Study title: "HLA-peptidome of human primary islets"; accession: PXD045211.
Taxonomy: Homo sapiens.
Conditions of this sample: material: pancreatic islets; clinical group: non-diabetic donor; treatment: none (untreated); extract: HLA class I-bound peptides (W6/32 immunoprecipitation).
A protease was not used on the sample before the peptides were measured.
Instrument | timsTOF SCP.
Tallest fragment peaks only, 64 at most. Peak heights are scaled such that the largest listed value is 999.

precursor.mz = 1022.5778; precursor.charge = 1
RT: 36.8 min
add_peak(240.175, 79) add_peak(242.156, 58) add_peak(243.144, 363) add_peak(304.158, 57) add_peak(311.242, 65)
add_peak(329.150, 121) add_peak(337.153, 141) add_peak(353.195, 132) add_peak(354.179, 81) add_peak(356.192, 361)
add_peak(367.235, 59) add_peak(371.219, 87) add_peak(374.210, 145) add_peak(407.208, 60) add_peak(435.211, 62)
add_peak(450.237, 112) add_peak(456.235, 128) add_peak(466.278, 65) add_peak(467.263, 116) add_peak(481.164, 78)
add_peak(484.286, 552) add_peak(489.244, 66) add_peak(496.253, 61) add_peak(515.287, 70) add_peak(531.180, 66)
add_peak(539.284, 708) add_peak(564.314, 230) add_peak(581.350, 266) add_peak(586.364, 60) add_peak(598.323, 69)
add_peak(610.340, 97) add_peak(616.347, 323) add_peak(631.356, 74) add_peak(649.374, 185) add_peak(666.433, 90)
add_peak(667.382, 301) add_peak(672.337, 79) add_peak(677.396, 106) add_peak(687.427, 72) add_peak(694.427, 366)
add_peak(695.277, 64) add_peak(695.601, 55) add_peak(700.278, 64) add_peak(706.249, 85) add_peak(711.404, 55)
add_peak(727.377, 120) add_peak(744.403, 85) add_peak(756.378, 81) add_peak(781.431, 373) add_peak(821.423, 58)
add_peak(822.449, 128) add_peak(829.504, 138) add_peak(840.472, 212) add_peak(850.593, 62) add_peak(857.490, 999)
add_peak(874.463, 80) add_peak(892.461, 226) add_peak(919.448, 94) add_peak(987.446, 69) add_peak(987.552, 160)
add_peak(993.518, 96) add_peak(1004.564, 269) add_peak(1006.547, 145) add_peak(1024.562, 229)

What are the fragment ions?
- b2, 242.156
- int. NK, 243.144
- y2, 329.150
- b3, 356.192
- int. PLY, 374.210
- b4-H2O, 466.278
- b4-NH3, 467.263
- b4, 484.286
- y4, 539.284
- b5-NH3, 564.314
- b5, 581.350
- a6, 666.433
- y5, 667.382
- b6-NH3, 677.396
- b6, 694.427
- y6, 781.431
- a7, 829.504
- b7-NH3, 840.472
- b7, 857.490
- y7-NH3, 892.461
- prec-H2O, 1004.564

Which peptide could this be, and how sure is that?
IQNKPLYF
Probability correct: 99%

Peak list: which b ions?
b2, b3, b4, b5, b6 and b7.